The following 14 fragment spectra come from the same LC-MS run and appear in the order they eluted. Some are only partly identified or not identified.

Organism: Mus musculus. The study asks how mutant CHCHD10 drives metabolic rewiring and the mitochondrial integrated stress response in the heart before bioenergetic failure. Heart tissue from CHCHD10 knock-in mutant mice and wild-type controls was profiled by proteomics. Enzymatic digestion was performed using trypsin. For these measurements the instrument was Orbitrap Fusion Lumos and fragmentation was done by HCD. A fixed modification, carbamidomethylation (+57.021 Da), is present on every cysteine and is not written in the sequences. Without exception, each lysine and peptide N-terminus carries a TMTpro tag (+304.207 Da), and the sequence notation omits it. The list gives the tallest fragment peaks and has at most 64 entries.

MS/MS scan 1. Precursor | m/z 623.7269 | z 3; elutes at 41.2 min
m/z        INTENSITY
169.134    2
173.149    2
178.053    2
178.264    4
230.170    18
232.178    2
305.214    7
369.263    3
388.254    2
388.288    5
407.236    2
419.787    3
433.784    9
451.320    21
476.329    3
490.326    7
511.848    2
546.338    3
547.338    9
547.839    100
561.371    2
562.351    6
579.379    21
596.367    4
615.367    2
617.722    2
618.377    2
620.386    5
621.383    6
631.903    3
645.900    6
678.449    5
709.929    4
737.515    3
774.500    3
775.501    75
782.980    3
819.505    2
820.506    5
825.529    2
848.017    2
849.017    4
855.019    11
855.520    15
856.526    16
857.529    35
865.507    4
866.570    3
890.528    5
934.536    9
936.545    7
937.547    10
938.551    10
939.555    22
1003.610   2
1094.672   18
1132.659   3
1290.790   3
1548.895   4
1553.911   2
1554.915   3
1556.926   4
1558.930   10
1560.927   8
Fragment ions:
mz,ion
451.320,y1 +K
775.501,y4 +NLP
388.254,y4++
890.528,y5 +D
1003.610,y6 +L
433.784,b2++ +EK
490.326,b3++ +L
1094.672,b4 +D
547.839,b4++
709.929,b7++ +NLP
617.722,precursor-H2O+++
305.214,whole tag
Best candidate: EKLDNLPK [uncertain, 50%]; alternatively KELDNLPK [outside chance, 35%]
The peaks leave doubt about the order of one residue pair.

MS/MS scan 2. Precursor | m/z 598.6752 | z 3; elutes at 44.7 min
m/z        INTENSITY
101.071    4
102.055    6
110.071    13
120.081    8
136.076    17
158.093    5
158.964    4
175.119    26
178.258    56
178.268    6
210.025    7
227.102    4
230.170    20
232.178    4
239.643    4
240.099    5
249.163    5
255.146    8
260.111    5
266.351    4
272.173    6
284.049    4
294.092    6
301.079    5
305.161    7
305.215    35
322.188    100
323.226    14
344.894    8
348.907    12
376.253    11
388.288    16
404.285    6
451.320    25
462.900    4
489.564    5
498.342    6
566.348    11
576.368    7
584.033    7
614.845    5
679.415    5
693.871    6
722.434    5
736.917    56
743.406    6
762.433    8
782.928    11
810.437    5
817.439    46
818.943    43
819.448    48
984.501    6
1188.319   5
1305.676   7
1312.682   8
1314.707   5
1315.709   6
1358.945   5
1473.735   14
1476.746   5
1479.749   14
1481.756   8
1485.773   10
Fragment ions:
mz,ion
175.119,y1 +R
322.188,y2 +F
1305.676,y8
376.253,b1 +A
576.368,b3 +IS
762.433,b5 +EG
736.917,b8++ +YKD
158.093,y1-NH3
305.161,y2-NH3
102.055,imm E
120.081,imm F
136.076,imm Y
305.215,whole tag
Best candidate: AISEGYKDFR [secure, 99%]

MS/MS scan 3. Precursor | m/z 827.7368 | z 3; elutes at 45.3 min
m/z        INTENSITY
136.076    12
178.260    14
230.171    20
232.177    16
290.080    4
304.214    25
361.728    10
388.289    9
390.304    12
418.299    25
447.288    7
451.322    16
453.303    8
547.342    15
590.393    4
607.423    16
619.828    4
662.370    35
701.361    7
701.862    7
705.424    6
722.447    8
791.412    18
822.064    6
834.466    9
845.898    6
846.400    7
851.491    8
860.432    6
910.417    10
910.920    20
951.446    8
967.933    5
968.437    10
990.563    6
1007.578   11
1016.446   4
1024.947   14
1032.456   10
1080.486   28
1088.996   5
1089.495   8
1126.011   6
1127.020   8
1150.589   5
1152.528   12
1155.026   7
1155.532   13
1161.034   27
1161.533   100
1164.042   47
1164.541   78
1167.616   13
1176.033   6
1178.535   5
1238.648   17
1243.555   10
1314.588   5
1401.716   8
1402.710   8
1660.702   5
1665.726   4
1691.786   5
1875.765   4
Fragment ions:
mz,ion
451.322,y1 +K
607.423,y2 +R
304.214,y2++
722.447,y3 +D
361.728,y3++
851.491,y4 +E
1007.578,y6 +GV
1167.616,y7 +C
1238.648,y8 +A
619.828,y8++
1401.716,y9 +Y
701.361,y9++
845.898,y11++ +CE
910.417,y12++ +E
967.933,y13++ +D
1032.456,y14++ +E
418.299,b1 +L
547.342,b2 +E
662.370,b3 +D
791.412,b4 +E
951.446,b5 +C
1080.486,b6 +E
1243.555,b7 +Y
1314.588,b8 +A
590.393,y2-NH3
705.424,y3-NH3
834.466,y4-NH3
990.563,y6-NH3
1150.589,y7-NH3
390.304,a1
822.064,precursor-NH3+++
290.080,int. EC
136.076,imm Y
701.862,y9++ iso1
846.400,y11++ iso1
910.920,y12++ iso1
968.437,y13++ iso1
1402.710,y9 iso1
Best candidate: LEDECEYACGVEDRK [secure, 99%]

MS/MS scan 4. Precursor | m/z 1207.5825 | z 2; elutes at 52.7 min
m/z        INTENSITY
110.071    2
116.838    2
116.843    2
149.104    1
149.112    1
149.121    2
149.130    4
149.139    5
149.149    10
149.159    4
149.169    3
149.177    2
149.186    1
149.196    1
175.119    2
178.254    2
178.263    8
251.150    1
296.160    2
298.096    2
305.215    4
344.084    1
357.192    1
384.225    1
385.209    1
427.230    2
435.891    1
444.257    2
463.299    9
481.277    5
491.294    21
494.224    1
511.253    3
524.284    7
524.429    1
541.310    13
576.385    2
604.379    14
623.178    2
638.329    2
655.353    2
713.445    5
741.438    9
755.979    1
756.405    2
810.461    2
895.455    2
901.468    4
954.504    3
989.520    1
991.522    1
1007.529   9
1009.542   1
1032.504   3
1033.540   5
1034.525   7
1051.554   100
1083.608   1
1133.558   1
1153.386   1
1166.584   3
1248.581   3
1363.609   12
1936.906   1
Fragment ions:
mz,ion
175.119,y1 +R
444.257,y4 +PTA
541.310,y5 +P
655.353,y6 +N
756.405,y7 +T
954.504,y9 +PT
1051.554,y10 +P
1166.584,y11 +D
491.294,b1 +W
604.379,b2 +L
741.438,b3 +H
901.468,b4 +C
1032.504,b5 +M
1133.558,b6 +T
1248.581,b7 +D
1363.609,b8 +D
427.230,y4-NH3
524.284,y5-NH3
638.329,y6-NH3
1033.540,y10-H2O
1034.525,y10-NH3
463.299,a1
576.385,a2
713.445,a3
251.150,int. LH
296.160,int. PPT
298.096,int. HC
511.253,int. PPTTN
110.071,imm H
305.215,whole tag
Best candidate: WLHCMTDDPPTTNPPTAR [secure, 99%]

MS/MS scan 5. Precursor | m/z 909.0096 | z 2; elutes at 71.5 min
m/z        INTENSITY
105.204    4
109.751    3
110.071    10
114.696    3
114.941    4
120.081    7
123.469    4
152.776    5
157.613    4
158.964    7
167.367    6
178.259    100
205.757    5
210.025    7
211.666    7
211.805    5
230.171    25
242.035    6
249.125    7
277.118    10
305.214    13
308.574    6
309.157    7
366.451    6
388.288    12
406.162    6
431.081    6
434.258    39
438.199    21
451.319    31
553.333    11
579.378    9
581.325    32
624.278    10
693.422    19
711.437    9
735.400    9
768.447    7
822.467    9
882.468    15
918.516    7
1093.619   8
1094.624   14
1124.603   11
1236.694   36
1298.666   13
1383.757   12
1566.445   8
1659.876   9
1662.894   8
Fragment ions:
mz,ion
451.319,y1 +K
579.378,y2 +Q
693.422,y3 +N
822.467,y4 +E
1236.694,y8
1383.757,y9 +F
434.258,b1 +E
581.325,b2 +F
735.400,b4 +PG
882.468,b5 +F
1124.603,b7 +LE
918.516,y5-NH3
553.333,a2
120.081,imm F
305.214,whole tag
Best candidate: EFPGFLENQK [secure, 99%]

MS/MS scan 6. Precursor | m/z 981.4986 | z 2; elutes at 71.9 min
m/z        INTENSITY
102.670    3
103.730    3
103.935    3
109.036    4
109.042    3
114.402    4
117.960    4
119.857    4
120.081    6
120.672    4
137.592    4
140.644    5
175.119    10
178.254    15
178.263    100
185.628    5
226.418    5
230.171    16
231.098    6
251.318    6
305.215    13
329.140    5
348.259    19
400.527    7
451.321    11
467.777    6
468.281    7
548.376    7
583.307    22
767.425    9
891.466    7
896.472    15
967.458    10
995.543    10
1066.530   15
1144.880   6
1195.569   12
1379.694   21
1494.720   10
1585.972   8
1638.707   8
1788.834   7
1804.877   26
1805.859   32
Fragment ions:
mz,ion
175.119,y1 +R
967.458,y10
1066.530,y11 +V
1195.569,y12 +E
1379.694,y14 +AL
1494.720,y15 +D
468.281,b1 +Y
583.307,b2 +D
767.425,b4 +AL
896.472,b5 +E
995.543,b6 +V
120.081,imm F
305.215,whole tag
Best candidate: YDALEVFAGSGTSGQR [probable, 90%]

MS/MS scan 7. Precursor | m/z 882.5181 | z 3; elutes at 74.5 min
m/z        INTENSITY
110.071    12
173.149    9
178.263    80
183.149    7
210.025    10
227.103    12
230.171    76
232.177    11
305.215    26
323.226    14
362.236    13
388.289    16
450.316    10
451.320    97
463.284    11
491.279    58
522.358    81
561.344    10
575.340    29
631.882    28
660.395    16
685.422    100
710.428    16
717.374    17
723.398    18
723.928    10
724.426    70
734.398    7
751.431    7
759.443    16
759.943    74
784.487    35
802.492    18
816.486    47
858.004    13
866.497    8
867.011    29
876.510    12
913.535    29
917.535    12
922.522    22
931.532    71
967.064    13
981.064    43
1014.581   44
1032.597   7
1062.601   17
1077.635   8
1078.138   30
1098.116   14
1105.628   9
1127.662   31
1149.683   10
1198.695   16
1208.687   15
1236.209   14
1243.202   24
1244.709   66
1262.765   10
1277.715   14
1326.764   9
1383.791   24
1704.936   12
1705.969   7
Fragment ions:
mz,ion
451.320,y1 +K
522.358,y2 +A
685.422,y3 +Y
784.487,y4 +V
913.535,y5 +E
1014.581,y6 +T
1127.662,y7 +L
1198.695,y8 +A
1326.764,y9 +Q
1383.791,y10 +G
1078.138,y14++
362.236,b1 +G
491.279,b2 +E
717.374,b4 +PE
1149.683,b5 +K
575.340,b5++
1262.765,b6 +L
631.882,b6++
660.395,b7++ +G
724.426,b8++ +Q
759.943,b9++ +A
816.486,b10++ +L
867.011,b11++ +T
931.532,b12++ +E
981.064,b13++ +V
1062.601,b14++ +Y
1098.116,b15++ +A
751.431,b9-NH3++
858.004,b11-H2O++
922.522,b12-H2O++
463.284,a2
876.510,precursor-H2O+++
227.103,int. EP
305.215,whole tag
Best candidate: GEPEKLGQALTEVYAK [secure, 99%]

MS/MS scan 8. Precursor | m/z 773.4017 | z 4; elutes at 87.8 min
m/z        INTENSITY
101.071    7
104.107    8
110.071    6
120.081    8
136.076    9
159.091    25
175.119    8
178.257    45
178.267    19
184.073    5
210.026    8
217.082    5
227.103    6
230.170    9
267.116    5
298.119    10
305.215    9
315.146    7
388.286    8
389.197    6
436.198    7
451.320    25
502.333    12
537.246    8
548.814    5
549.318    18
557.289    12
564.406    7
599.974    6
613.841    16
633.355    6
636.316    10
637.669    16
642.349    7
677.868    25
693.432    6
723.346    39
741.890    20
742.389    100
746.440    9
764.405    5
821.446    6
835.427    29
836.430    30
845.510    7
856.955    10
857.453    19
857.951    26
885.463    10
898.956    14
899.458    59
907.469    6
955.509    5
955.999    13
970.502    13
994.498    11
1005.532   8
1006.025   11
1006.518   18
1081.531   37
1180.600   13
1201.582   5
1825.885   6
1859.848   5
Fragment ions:
mz,ion
175.119,y1 +R
436.198,y3 +TC
537.246,y4 +T
636.316,y5 +V
723.346,y6 +S
836.430,y7 +I
907.469,y8 +A
994.498,y9 +S
1081.531,y10 +S
1180.600,y11 +V
549.318,b4++
613.841,b5++ +E
642.349,b6++ +G
677.868,b7++ +A
742.389,b8++ +E
835.427,b9++ +W
899.458,b10++ +Q
955.999,b11++ +L
1005.532,b12++ +V
315.146,int. WQ
101.071,imm Q
159.091,imm W
305.215,whole tag
1006.025,b12++ iso1
1006.518,b12++ iso2
Best candidate: CEAKEGAEWQLVSSAISVTTCR [secure, 99%]

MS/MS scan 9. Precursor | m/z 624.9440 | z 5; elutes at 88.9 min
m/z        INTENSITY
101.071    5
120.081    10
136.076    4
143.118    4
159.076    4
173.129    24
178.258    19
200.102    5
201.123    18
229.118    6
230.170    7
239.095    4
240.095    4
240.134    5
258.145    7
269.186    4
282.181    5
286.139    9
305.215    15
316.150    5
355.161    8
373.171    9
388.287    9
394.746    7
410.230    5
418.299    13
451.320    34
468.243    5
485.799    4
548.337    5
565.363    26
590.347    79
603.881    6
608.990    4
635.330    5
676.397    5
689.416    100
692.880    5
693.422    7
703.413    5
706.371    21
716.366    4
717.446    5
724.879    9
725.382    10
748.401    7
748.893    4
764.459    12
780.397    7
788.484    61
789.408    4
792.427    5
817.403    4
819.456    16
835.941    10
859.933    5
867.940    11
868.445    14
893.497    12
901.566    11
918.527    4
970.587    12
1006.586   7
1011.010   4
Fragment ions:
mz,ion
451.320,y1 +K
565.363,y2 +N
693.422,y3 +Q
764.459,y4 +A
893.497,y5 +E
1006.586,y6 +L
724.879,y10++
867.940,y13++ +SAQ
418.299,b1 +I
590.347,b3 +GD
689.416,b4 +V
788.484,b5 +V
901.566,b6 +L
548.337,y2-NH3
676.397,y3-NH3
692.880,y10-CH4SO++
716.366,y10-NH3++
780.397,y11-NH3++
835.941,y13-CH4SO++
970.587,b7-H2O
159.076,int. SA
173.129,int. LS-CO
200.102,int. AQ
201.123,int. LS
229.118,int. ID
240.134,int. GIS-H2O
258.145,int. GIS
286.139,int. IDG
316.150,int. SID
373.171,int. SIDG
101.071,imm Q
305.215,whole tag
725.382,y10++ iso1
868.445,y13++ iso1
Best candidate: IGDVVLSIDGISAQGM[+15.9949]THLEAQNK [secure, 99%]

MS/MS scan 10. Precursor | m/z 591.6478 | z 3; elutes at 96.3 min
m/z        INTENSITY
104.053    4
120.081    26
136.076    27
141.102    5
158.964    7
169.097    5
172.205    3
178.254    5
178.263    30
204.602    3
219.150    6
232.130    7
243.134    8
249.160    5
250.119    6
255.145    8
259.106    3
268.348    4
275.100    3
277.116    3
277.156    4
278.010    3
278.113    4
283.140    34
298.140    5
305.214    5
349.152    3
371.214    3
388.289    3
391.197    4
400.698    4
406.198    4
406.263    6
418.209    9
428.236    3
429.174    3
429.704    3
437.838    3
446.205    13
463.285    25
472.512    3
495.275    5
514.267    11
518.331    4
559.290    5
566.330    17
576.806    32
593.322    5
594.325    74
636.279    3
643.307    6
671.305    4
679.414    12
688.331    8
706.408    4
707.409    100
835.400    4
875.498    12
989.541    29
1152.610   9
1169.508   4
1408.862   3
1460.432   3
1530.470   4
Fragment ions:
mz,ion
232.130,y2 +VN
406.263,b1 +T
463.285,b2 +G
594.325,b3 +M
707.409,b4 +L
875.498,b6 +PA
989.541,b7 +N
1152.610,b8 +Y
566.330,a3
679.414,a4
141.102,int. PA-CO
169.097,int. PA
243.134,int. IE
249.160,int. YI-CO
250.119,int. NY-CO
259.106,int. EF-H2O
277.116,int. EF
277.156,int. YI
278.113,int. NY
283.140,int. PAN
349.152,int. ANY
391.197,int. NYI
406.198,int. YIE
446.205,int. PANY
559.290,int. PANYI
688.331,int. PANYIE
104.053,imm M
120.081,imm F
136.076,imm Y
305.214,whole tag
Best candidate: TGMLPANYIEFVN [secure, 99%]

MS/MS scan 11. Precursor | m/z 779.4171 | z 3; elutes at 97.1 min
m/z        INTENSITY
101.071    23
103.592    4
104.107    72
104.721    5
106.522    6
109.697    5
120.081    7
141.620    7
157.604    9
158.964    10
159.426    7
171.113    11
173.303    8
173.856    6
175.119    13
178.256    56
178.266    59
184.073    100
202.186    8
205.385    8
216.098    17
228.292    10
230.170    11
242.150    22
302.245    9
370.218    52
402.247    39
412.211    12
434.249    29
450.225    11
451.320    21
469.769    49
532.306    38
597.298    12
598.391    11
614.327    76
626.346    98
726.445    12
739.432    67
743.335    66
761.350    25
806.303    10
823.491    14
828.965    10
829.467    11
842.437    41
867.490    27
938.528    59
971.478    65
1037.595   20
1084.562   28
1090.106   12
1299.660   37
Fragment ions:
mz,ion
175.119,y1 +R
402.247,y3 +IN
614.327,y5 +PD
842.437,y7 +VE
971.478,y8 +E
1084.562,y9 +L
1299.660,y11 +SQ
626.346,b3 +SSF
739.432,b4 +L
867.490,b5 +Q
938.528,b6 +A
1037.595,b7 +V
597.298,y5-NH3
171.113,int. AV
216.098,int. SQ
242.150,int. LQ
101.071,imm Q
120.081,imm F
Best candidate: SSFLQAVSQLEVEPDINR [secure, 99%]

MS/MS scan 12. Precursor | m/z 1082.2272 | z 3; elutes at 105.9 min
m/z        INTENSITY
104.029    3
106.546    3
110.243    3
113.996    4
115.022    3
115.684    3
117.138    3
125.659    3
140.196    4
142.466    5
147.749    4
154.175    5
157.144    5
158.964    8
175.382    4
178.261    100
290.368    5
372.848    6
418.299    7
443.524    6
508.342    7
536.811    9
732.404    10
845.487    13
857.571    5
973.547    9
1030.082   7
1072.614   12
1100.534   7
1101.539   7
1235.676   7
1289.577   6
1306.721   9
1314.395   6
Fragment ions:
mz,ion
508.342,y2 +GK
1100.534,y7
418.299,b1 +L
732.404,b4 +GPC
845.487,b5 +L
973.547,b6 +Q
1072.614,b7 +V
1235.676,b8 +Y
1306.721,b9 +A
1101.539,y7 iso1
Best candidate: LGPCLQVYAPEVSPESIMECATGK [probable, 90%]

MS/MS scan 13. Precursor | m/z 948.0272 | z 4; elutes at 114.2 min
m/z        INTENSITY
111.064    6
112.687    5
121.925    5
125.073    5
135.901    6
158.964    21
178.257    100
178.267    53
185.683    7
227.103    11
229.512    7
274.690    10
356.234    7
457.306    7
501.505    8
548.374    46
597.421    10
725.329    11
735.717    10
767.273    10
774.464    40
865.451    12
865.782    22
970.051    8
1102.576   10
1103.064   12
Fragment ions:
mz,ion
548.374,y2 +PK
274.690,y2++
774.464,y4 +PE
725.329,b3 +CEM
1102.576,b13++
Best candidate: CEMPELVQHKLDDIFEPVLIPEPK [uncertain, 60%]

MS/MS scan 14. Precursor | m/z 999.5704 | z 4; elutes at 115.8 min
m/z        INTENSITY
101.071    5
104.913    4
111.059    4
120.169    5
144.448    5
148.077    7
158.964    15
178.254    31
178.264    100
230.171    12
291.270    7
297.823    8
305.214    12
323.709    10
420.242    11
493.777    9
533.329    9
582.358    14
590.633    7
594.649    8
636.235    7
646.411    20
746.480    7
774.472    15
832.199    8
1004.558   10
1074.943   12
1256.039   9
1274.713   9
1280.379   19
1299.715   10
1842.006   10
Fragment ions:
mz,ion
582.358,y2 +MK
420.242,b1 +D
533.329,b2 +L
646.411,b3 +L
774.472,b4 +Q
1004.558,b6 +TE
101.071,imm Q
305.214,whole tag
Best candidate: DLLQTELSGFLDVQKDADAVDKVMK [probable, 90%]